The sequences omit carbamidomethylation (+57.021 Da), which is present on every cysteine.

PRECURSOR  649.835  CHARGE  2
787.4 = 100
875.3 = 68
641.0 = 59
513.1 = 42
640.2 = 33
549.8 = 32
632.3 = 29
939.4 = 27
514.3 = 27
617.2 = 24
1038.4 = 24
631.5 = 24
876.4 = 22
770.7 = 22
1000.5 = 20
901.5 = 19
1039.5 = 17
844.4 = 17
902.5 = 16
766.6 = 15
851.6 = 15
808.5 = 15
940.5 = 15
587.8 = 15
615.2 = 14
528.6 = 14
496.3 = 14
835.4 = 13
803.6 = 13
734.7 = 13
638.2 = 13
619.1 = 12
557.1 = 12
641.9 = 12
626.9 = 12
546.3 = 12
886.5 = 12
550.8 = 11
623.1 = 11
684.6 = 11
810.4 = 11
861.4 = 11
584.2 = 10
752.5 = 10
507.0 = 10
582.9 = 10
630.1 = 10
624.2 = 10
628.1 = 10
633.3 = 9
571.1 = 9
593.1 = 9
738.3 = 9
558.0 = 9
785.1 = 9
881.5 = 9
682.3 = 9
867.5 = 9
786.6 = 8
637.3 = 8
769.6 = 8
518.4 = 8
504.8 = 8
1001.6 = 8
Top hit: FLVEQFSEATK
Confidence in the match: 90%
Modified residues: none
Elemental formula: C60H91N13O19
Explained intensity: 17%
Bonds covered: 4 of 10
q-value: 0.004
Protein's organism: Ceratopteris richardii
Observed mass: 1297.655 Da
Identified fragments:
| m/z | ion |
|---|---|
| 617.2 | b5 |
| 641.0 | parent-H2O^2 |
| 682.3 | y6 |
| 810.4 | y7 |
| 939.4 | y8 |
| 940.5 | y8+i |
| 1038.4 | y9 |
| 1039.5 | y9+i |

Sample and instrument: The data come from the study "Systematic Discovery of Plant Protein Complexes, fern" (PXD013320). Sample from Ceratopteris richardii. Experimental condition: run type: fraction series; material: frond extract; extract: native extract, size exclusion chromatography. Digested with trypsin. Run on Orbitrap Fusion. Fragments were measured at unit resolution, so match them within 0.5 m/z.